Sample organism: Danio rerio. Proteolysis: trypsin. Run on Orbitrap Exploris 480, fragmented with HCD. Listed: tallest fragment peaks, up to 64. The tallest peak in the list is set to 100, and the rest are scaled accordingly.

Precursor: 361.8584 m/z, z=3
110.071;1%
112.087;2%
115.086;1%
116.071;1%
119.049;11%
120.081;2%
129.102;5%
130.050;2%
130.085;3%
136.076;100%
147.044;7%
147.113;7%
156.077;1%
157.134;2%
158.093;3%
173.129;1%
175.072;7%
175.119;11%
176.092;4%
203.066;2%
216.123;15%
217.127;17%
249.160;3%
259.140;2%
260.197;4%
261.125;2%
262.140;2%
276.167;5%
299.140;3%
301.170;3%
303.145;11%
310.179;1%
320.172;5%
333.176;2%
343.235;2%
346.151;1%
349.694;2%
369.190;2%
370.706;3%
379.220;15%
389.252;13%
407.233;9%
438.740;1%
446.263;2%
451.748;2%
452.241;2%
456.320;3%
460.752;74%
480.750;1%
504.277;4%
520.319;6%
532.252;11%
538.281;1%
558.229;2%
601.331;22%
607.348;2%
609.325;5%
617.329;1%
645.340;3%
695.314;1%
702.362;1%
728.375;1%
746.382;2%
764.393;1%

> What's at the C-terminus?
R (arginine).

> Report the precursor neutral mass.
The expression (m/z − 1.00728) × 3 evaluates to 1082.553 Da.

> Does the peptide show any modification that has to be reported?
No, nothing to report.

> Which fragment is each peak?
175.119	y1 +R
276.167	y2 +T
389.252	y3 +L
504.277	y4 +D
601.331	y5 +P
301.170	y5++
379.220	y6++ +R
460.752	y7++ +Y
695.314	b5
158.093	y1-NH3
259.140	y2-NH3
370.706	y6-NH3++
451.748	y7-H2O++
452.241	y7-NH3++
299.140	a2
320.172	int YR
369.190	int RPD
532.252	int YRPD
112.087	imm(R-NH3)
136.076	imm(Y)

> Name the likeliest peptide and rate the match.
YYRPDLTR - 0.99